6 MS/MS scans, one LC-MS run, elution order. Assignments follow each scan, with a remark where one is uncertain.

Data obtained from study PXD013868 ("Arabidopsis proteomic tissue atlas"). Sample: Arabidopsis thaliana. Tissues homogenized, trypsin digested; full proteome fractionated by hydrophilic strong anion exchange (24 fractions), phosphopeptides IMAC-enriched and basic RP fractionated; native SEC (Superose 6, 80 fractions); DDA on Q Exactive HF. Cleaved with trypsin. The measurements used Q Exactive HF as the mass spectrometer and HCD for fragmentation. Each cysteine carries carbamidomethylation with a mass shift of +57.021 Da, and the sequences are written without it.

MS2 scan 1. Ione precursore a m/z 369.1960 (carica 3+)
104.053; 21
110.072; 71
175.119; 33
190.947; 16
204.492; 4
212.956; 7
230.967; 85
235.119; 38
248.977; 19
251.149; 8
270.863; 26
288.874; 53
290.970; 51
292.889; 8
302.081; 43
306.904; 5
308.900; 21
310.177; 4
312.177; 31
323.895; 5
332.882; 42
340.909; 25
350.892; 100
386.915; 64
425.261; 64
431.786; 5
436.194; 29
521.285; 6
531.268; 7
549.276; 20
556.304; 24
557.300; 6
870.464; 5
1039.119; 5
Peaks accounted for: 175.119 (y1), 312.177 (y2), 425.261 (y3), 556.304 (y4), 870.464 (y7), 235.119 (b2), 436.194 (b4), 549.276 (b5), 531.268 (b5-H2O), 521.285 (a5), 104.053 (M immonium), 110.072 (H immonium)
Suggested sequence: HPSNLMLHR selected as M+1, probability 99%
Calculated monoisotopic mass: 1103.5658 Da

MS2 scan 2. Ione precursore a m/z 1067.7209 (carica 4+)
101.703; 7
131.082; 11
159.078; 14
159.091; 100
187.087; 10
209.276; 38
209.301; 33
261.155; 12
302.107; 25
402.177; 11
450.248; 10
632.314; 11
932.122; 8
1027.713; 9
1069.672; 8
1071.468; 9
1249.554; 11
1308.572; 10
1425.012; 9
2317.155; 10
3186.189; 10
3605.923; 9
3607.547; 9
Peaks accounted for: 261.155 (y3), 131.082 (y3²⁺), 632.314 (y6), 1249.554 (y13), 159.078 (b2), 402.177 (b4), 159.091 (W immonium)
Suggested sequence: SAWGTSNDQVNTDNNNDSWNKKPNNDVGTSGEADNAWGGK selected as M+3, probability 45%

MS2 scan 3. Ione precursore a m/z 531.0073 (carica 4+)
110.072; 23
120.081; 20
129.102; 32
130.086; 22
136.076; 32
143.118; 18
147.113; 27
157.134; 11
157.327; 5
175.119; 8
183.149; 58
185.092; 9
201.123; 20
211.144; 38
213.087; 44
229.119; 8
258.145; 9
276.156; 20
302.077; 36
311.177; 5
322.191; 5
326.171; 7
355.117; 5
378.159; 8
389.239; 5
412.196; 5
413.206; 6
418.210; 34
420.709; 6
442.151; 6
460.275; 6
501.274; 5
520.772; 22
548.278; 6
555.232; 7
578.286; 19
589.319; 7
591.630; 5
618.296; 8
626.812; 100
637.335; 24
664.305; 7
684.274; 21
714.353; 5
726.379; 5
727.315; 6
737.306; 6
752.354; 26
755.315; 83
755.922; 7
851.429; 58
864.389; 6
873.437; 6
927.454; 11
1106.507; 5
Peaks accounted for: 147.113 (y1), 276.156 (y2), 389.239 (y3), 460.275 (y4), 589.319 (y5), 726.379 (y6), 420.709 (y7²⁺), 927.454 (y8), 520.772 (y9²⁺), 578.286 (y10²⁺), 626.812 (y11²⁺), 418.210 (y11³⁺), 355.117 (b3), 442.151 (b4), 555.232 (b5), 684.274 (b6), 755.315 (b7), 378.159 (b7²⁺), 129.102 (y1-H2O), 130.086 (y1-NH3), 258.145 (y2-H2O), 412.196 (y7-NH3²⁺), 618.296 (y11-NH3²⁺), 737.306 (b7-H2O), 727.315 (a7), 183.149 (IP-CO internal), 185.092 (PD-CO internal), 201.123 (SL internal), 211.144 (IP internal), 213.087 (PD internal), 229.119 (DL internal), 326.171 (IPD internal), 413.206 (PDLS internal), 664.305 (PDLSNH internal), 110.072 (H immonium)
Suggested sequence: GCHSLEAIPDLSNHEALEK selected as M+1, probability 99%
Calculated monoisotopic mass: 2119.0004 Da

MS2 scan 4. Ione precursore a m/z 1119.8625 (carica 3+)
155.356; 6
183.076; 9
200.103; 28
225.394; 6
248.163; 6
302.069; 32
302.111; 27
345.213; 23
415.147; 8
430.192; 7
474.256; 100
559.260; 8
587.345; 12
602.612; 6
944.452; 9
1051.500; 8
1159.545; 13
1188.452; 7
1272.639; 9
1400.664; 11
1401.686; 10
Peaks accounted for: 248.163 (y2), 345.213 (y3), 587.345 (y5), 1051.500 (y19²⁺), 200.103 (b2), 430.192 (b4), 183.076 (b2-NH3), 559.260 (b5-H2O)
Suggested sequence: AQETFQQQYMEYEPTGATPTKNEPEIPTK selected as M+1, probability 55%

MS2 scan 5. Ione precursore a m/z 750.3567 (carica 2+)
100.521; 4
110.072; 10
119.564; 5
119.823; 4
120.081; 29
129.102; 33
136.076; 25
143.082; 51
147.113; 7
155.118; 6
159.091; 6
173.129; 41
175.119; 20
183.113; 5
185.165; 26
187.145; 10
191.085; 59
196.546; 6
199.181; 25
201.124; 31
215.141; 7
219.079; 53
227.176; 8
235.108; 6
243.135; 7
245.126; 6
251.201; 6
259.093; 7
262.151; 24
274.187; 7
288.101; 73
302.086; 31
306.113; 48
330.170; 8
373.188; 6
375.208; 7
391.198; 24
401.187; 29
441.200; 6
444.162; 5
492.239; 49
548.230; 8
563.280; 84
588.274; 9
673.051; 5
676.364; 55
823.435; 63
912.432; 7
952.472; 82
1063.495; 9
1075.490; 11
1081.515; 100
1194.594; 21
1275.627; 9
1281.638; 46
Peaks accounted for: 175.119 (y1), 262.151 (y2), 391.198 (y3), 492.239 (y4), 563.280 (y5), 676.364 (y6), 823.435 (y7), 952.472 (y8), 1081.515 (y9), 1194.594 (y10), 1281.638 (y11), 219.079 (b2), 306.113 (b3), 548.230 (b5), 245.126 (y2-NH3), 373.188 (y3-H2O), 330.170 (y6-NH3²⁺), 1063.495 (y9-H2O), 288.101 (b3-H2O), 401.187 (b4-H2O), 191.085 (a2), 173.129 (SI-CO internal), 183.113 (SI-H2O internal), 201.124 (SI internal), 215.141 (IE-CO internal), 243.135 (IE internal), 259.093 (EE internal), 120.081 (F immonium)
Suggested sequence: SMSIEEFLATESR, probability 99%
Calculated monoisotopic mass: 1498.6974 Da
Error: +1.0 ppm

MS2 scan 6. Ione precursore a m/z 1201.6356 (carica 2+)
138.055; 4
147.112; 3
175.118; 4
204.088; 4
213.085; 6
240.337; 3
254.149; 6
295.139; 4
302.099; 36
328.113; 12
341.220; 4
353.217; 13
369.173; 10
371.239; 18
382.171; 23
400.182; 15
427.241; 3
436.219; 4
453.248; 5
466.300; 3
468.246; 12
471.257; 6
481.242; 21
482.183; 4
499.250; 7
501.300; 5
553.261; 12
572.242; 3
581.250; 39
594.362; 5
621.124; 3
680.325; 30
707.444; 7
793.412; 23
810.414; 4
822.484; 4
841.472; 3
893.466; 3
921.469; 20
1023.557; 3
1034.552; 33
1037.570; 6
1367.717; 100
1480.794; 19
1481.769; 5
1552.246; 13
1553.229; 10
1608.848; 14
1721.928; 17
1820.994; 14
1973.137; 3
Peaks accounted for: 175.118 (y1), 371.239 (y3), 841.472 (y7), 1367.717 (y12), 1480.794 (y13), 1608.848 (y14), 1721.928 (y15), 1820.994 (y16), 1037.570 (y19²⁺), 213.085 (b2), 328.113 (b3), 482.183 (b5), 581.250 (b6), 680.325 (b7), 793.412 (b8), 921.469 (b9), 1034.552 (b10), 553.261 (a6), 893.466 (a9), 254.149 (PGV internal), 341.220 (VIQ internal), 353.217 (PGVV internal), 369.173 (DPGV internal), 466.300 (PGVVI internal), 594.362 (PGVVIQ internal)
Suggested sequence: DPDPGVVIQIPVTNDVEELPVR selected as M+1, probability 98%
Calculated monoisotopic mass: 2400.2537 Da